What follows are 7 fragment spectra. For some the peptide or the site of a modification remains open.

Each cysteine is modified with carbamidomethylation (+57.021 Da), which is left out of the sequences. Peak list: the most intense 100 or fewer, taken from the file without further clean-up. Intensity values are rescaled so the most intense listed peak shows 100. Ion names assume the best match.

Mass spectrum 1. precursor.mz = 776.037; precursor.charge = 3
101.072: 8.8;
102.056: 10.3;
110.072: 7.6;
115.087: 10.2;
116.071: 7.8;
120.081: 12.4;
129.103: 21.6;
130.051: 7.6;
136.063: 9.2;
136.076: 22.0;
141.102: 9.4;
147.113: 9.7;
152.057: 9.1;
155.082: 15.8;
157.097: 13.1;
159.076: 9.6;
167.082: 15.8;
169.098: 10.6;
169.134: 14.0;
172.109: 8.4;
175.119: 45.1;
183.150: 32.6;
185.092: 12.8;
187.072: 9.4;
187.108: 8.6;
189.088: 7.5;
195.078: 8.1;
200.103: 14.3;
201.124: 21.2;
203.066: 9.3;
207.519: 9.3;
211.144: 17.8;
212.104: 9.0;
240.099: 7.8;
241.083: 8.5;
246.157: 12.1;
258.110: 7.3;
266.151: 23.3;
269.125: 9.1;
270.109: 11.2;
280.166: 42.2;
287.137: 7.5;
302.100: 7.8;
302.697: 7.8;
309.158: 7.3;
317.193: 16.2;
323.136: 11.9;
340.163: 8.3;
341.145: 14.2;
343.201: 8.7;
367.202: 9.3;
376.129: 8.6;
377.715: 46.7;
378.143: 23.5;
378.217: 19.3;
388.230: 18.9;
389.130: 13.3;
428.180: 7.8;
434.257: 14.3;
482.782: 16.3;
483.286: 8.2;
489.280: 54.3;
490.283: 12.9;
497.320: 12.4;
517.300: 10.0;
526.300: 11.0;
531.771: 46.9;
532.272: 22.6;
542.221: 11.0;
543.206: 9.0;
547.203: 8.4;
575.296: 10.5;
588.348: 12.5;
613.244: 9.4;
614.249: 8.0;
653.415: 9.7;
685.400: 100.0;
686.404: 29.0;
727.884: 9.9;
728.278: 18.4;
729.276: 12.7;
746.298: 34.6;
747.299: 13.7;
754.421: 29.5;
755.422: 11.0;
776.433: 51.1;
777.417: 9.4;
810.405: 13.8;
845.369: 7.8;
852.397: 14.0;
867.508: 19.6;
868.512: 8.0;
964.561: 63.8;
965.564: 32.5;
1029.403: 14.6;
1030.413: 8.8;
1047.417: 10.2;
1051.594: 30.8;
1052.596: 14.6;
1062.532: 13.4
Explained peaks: 175.12 -> y1 +R; 754.42 -> b7; 377.72 -> b7 2+; 964.56 -> b9 +PL; 482.78 -> b9 2+; 1051.59 -> b10 +S; 526.30 -> b10 2+; 212.10 -> b2-H2O; 517.30 -> b10-H2O 2+; 101.07 -> Imm-Q; 102.06 -> Imm-E; 378.22 -> b7 2+ isotope; 483.29 -> b9 2+ isotope; 755.42 -> b7 isotope; 965.56 -> b9 isotope; 1052.60 -> b10 isotope
Suggested sequence: TQSAIPRPLSEIS(ph)PT(ph)EQRR
Match confidence: weak
Alternative assignments: nothing close

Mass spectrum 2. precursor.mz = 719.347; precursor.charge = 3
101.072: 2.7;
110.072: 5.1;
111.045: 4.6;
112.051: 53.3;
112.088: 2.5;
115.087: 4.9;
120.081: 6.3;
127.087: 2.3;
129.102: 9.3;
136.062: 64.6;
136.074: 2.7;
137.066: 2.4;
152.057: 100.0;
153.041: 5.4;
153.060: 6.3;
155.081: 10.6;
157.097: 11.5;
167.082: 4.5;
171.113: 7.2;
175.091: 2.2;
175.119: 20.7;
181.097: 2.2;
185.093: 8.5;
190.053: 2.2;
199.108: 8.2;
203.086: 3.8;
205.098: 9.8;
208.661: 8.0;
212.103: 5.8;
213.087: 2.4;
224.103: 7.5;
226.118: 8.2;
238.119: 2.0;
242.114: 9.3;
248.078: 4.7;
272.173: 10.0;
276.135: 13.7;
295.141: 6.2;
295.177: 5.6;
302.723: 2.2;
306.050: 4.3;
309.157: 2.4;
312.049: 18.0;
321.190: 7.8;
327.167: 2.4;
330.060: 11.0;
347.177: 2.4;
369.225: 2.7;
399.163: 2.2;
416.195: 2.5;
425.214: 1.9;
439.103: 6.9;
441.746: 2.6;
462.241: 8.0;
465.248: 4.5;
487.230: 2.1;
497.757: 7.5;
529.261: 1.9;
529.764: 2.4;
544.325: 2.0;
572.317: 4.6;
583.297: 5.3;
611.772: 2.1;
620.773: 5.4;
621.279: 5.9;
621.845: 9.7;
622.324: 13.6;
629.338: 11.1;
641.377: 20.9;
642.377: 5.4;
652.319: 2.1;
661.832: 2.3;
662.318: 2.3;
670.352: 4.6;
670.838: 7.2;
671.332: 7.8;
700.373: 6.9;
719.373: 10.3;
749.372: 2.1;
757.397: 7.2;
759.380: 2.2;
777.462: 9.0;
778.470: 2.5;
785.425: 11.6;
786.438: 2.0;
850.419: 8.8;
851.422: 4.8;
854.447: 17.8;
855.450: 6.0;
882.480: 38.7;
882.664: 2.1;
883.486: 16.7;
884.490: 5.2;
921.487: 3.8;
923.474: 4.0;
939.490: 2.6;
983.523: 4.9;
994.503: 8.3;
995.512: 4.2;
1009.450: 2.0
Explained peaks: 175.12 -> y1 +R; 544.33 -> y5; 641.38 -> y6 +P; 321.19 -> y6 2+; 785.43 -> y8 +GS; 882.48 -> y9 +P; 441.75 -> y9 2+; 983.52 -> y10 +T; 199.11 -> b2 +TP; 583.30 -> b5 +NNR; 181.10 -> b2-H2O; 295.14 -> b3-H2O; 850.42 -> b8-H3PO4; 171.11 -> a2; 101.07 -> Imm-Q; 112.09 -> Imm-R-NH3; 642.38 -> y6 isotope; 851.42 -> b8-H3PO4 isotope; 883.49 -> y9 isotope; 884.49 -> y9 2nd isotope
Suggested sequence: TPNNRPTS(ph)PQTPGSPGALQR
Match confidence: moderate
Alternative assignments: TPNNRPT(ph)SPQTPGSPGALQR (very weak)
The fragments leave the site open.

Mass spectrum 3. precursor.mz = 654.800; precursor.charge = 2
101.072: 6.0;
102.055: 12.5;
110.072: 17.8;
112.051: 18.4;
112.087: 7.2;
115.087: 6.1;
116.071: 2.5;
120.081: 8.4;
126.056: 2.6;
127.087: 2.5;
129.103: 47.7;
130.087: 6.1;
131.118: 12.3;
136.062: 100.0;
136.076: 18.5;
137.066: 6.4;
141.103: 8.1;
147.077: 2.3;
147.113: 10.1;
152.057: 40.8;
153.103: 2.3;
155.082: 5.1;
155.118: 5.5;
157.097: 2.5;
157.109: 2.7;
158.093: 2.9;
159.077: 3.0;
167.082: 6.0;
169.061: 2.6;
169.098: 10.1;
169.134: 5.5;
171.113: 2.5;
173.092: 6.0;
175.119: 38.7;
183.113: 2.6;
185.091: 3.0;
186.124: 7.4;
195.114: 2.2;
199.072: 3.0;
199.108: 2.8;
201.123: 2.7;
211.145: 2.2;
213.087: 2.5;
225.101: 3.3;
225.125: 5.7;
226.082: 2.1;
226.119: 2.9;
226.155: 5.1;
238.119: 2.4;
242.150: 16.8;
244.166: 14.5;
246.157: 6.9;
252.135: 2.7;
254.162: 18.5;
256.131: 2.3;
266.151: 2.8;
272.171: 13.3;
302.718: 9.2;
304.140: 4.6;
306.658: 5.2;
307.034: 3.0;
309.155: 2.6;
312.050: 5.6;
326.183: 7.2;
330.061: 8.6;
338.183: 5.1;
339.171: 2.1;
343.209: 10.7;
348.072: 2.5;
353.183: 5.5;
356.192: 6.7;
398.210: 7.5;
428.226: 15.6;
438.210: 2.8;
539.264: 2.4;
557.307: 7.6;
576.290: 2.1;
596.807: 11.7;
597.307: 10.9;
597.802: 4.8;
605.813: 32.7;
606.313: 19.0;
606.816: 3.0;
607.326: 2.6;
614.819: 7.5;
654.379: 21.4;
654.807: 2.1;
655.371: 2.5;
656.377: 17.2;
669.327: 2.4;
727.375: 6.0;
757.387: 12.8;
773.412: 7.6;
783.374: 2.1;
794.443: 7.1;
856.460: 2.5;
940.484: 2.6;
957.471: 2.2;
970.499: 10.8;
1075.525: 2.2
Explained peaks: 175.12 -> y1 +R; 246.16 -> y2 +A; 343.21 -> y3 +P; 773.41 -> y7; 254.16 -> b2 +RP; 157.11 -> y1-H2O; 158.09 -> y1-NH3; 326.18 -> y3-NH3; 957.47 -> y9-H3PO4; 438.21 -> b4-H3PO4; 605.81 -> p-H3PO4 2+; 102.06 -> Imm-E; 112.09 -> Imm-R-NH3; 606.31 -> p-H3PO4 2+ isotope; 606.82 -> p-H3PO4 2+ 2nd isotope
Suggested sequence: RPS(ph)DSLTEPAR
Match confidence: very strong
Alternative assignments: nothing close
Intensity explained: 20%; Cleavages seen: 5 of 10; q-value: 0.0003; Order not fixed by the main ion series: R1-P2, S3-D4, S5-E8

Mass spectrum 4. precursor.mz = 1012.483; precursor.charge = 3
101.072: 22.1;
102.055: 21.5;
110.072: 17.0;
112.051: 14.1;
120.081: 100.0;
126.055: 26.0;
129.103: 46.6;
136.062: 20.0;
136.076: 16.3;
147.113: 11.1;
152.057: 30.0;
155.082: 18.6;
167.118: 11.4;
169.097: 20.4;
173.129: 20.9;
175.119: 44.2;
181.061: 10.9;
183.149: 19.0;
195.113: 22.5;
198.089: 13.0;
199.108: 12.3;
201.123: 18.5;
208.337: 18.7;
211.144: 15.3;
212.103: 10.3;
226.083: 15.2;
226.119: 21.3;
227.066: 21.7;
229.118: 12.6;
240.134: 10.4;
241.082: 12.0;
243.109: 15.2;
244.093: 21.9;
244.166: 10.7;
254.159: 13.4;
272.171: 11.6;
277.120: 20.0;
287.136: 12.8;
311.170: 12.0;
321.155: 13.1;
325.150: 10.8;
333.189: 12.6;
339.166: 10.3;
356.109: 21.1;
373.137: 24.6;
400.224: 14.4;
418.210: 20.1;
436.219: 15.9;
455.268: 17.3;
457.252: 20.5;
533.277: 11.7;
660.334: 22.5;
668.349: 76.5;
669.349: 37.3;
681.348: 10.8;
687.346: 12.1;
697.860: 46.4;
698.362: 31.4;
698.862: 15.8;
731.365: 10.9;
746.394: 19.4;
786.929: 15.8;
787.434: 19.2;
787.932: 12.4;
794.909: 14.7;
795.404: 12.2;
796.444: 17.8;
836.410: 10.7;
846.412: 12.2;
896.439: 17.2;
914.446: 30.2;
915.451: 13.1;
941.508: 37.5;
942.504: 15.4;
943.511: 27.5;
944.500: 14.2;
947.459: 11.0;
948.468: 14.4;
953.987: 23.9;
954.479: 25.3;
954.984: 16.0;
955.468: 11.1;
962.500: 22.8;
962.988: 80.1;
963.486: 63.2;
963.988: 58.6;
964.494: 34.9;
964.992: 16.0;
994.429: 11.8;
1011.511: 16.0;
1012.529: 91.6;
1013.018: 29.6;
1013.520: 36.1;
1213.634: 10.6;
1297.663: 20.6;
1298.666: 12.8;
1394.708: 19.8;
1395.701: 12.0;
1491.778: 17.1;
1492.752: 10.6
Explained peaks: 175.12 -> y1 +R; 333.19 -> y3 +GT; 660.33 -> y6 +PTE; 731.37 -> y7 +A; 941.51 -> y9 +PL; 1297.66 -> y13; 1394.71 -> y14 +P; 697.86 -> y14 2+; 1491.78 -> y15 +P; 746.39 -> y15 2+; 794.91 -> y16 2+ +P; 287.14 -> b3 +QGT; 955.47 -> y20-NH3 2+; 914.45 -> b10-H3PO4; 101.07 -> a1; 339.17 -> internal PPSG; 436.22 -> internal PPPSG; 533.28 -> internal PPPSGP; 102.06 -> Imm-E; 120.08 -> Imm-F; 698.36 -> y14 2+ isotope; 698.86 -> y14 2+ 2nd isotope; 795.40 -> y16 2+ isotope; 915.45 -> b10-H3PO4 isotope; 942.50 -> y9 isotope; 1298.67 -> y13 isotope; 1395.70 -> y14 isotope
Suggested sequence: QGTPGS(ph)VTGFPPPSGPPPPGMAPLAPTEGTR
Match confidence: weak
Alternative assignments: QGTPGSVT(ph)GFPPPSGPPPPGMAPLAPTEGTR (very weak); QGT(ph)PGSVTGFPPPSGPPPPGMAPLAPTEGTR (very weak)
The fragments leave the site open.

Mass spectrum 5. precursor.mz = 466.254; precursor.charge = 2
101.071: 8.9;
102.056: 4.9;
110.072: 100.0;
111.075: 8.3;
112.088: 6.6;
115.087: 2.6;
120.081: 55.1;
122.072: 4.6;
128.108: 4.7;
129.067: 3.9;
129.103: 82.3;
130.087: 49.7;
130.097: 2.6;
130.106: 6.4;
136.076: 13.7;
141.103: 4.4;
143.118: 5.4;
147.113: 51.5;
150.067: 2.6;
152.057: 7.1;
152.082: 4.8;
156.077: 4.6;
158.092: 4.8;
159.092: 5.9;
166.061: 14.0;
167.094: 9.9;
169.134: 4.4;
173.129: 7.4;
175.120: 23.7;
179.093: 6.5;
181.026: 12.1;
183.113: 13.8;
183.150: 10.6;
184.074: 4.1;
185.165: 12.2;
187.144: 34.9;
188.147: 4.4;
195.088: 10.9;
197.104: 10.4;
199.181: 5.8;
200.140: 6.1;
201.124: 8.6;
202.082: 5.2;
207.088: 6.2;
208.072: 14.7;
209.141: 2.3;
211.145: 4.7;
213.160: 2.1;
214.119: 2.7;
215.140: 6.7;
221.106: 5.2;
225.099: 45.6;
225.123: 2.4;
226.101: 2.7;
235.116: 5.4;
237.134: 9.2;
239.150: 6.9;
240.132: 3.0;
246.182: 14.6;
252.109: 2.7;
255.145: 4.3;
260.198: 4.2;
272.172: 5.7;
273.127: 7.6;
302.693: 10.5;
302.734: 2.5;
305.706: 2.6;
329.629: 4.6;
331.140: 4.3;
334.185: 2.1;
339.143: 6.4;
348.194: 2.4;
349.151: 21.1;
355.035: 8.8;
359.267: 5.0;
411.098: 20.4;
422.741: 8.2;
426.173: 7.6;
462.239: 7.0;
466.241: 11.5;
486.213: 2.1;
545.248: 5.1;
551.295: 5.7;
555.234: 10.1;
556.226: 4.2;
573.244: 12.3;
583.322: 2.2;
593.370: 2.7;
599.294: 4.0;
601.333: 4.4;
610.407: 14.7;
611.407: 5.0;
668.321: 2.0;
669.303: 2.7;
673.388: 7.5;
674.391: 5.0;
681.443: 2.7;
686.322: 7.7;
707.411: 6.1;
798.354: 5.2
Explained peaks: 147.11 -> y1 +K; 246.18 -> y2 +V; 359.27 -> y3 +L; 593.37 -> y5 +SF; 707.41 -> y6 +N; 422.74 -> y7 2+ +H; 225.10 -> b2 +SH; 339.14 -> b3 +N; 426.17 -> b4 +S; 573.24 -> b5 +F; 686.32 -> b6 +L; 129.10 -> y1-H2O; 130.09 -> y1-NH3; 207.09 -> b2-H2O; 555.23 -> b5-H2O; 668.32 -> b6-H2O; 669.30 -> b6-NH3; 197.10 -> a2; 545.25 -> a5; 184.07 -> internal NS-H2O; 185.17 -> internal LV-CO; 202.08 -> internal NS; 213.16 -> internal LV; 252.11 -> internal HN; 331.14 -> internal NSF-H2O; 348.19 -> internal SFL; 349.15 -> internal NSF; 462.24 -> internal NSFL; 486.21 -> internal HNSF; 110.07 -> Imm-H; 120.08 -> Imm-F; 111.08 -> Imm-H isotope; 130.11 -> y1-H2O isotope; 226.10 -> b2 isotope
Suggested sequence: SHNSFLVK
Match confidence: very strong
Alternative assignments: nothing close
Intensity explained: 55%; Cleavages seen: 7 of 7; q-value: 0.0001; Order not fixed by the main ion series: none

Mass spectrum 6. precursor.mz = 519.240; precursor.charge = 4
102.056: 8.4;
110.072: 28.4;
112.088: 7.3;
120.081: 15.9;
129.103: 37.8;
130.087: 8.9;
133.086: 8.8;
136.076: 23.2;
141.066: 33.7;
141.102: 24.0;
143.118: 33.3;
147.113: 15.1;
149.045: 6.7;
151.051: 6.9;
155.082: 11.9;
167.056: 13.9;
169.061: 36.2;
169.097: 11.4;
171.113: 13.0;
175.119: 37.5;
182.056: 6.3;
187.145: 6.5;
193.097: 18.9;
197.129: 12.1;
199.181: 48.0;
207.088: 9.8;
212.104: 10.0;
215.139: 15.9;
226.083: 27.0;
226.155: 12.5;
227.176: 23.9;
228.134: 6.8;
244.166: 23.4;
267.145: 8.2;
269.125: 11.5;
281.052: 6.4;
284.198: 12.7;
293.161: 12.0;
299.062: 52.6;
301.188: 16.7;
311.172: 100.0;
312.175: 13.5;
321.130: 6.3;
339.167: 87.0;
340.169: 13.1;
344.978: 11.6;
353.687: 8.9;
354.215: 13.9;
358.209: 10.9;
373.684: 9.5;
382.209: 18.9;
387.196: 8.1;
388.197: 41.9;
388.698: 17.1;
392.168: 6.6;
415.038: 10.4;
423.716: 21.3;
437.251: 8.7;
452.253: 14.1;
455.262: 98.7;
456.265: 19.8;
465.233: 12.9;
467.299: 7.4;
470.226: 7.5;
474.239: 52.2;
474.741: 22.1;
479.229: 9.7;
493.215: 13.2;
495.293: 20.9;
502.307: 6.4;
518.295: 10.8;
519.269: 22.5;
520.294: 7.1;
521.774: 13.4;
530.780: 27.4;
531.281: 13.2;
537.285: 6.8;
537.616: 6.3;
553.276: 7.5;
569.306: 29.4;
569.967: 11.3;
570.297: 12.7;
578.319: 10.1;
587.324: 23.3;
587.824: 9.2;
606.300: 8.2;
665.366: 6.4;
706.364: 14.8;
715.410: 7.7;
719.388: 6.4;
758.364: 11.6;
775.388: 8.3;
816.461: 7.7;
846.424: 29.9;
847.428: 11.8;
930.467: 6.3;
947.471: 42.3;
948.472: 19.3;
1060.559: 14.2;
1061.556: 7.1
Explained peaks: 175.12 -> y1 +R; 947.47 -> y7; 474.24 -> y7 2+; 1060.56 -> y8 +I; 530.78 -> y8 2+; 587.32 -> y9 2+ +I; 465.23 -> y7-H2O 2+; 521.77 -> y8-H2O 2+; 578.32 -> y9-H2O 2+; 212.10 -> b2-CH4SO; 102.06 -> Imm-E; 110.07 -> Imm-H; 112.09 -> Imm-R-NH3; 136.08 -> Imm-Y; 474.74 -> y7 2+ isotope; 531.28 -> y8 2+ isotope; 587.82 -> y9 2+ isotope; 948.47 -> y7 isotope; 1061.56 -> y8 isotope
Suggested sequence: QM(ox)ES(ph)DLTIIYSKQHER
Match confidence: weak
Alternative assignments: ESPEFSAGM(ox)RNQGPNGGPPK isolated at M+1 (very weak); QM(ox)ESDLT(ph)IIYSKQHER (very weak)

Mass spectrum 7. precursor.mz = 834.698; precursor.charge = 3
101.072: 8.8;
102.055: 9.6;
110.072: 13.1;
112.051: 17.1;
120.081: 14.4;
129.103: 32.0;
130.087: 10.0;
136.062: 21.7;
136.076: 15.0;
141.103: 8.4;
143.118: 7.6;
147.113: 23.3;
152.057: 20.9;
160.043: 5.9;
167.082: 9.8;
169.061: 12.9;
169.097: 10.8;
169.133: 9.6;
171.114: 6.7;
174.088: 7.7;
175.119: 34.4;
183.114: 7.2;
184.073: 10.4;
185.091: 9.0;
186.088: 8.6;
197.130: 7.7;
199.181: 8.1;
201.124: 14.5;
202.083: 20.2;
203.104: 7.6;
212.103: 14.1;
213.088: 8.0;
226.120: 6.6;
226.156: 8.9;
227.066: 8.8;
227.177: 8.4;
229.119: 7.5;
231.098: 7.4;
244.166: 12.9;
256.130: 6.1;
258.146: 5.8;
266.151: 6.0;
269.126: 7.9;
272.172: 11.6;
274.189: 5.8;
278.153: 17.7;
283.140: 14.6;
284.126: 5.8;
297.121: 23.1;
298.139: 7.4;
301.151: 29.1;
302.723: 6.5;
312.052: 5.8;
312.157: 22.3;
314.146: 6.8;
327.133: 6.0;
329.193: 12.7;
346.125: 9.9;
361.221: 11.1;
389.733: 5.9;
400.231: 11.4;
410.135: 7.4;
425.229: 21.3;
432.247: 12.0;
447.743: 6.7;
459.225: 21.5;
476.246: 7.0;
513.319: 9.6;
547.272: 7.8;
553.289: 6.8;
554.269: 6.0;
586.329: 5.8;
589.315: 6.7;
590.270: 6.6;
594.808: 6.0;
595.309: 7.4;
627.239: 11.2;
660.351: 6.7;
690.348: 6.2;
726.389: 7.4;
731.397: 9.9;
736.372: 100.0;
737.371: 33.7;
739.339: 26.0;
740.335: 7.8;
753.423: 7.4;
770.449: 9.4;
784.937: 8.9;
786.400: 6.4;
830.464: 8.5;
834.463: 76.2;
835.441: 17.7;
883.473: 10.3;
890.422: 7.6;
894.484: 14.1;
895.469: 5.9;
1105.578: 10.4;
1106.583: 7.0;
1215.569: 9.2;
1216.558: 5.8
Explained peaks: 175.12 -> y1 +R; 361.22 -> y3 +VS; 476.25 -> y4 +D; 726.39 -> y6 +HL; 894.48 -> y8 +PA; 447.74 -> y8 2+; 1105.58 -> y10 +PN; 553.29 -> y10 2+; 202.08 -> b2 +NS; 301.15 -> b3 +V; 459.23 -> y4-NH3; 594.81 -> y11-H3PO4 2+; 184.07 -> b2-H2O; 283.14 -> b3-H2O; 284.13 -> b3-NH3; 174.09 -> a2; 110.07 -> Imm-H; 136.08 -> Imm-Y; 595.31 -> y11-H3PO4 2+ isotope; 1106.58 -> y10 isotope
Suggested sequence: NSVLSNYSS(ph)PST(ph)PNPAHLDVSR
Match confidence: weak
Alternative assignments: NSVLSNYSSPS(ph)T(ph)PNPAHLDVSR (very weak); NSVLSNYS(ph)SPST(ph)PNPAHLDVSR (very weak); NSVLSNY(ph)SSPST(ph)PNPAHLDVSR (very weak)
The fragments leave the site open.

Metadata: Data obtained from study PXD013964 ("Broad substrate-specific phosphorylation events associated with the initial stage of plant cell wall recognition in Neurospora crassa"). Sample species: Neurospora crassa. Sample details: strain: FGSC 2489; genotype: wild type; medium: Vogel's salts, pre-grown on 2% sucrose; treatment: glucomannodextrins; dose: 2 mM; time: 2 minute; extract: IMAC phosphopeptide enrichment. The digestion used trypsin. What were the spectra measured on? Q Exactive.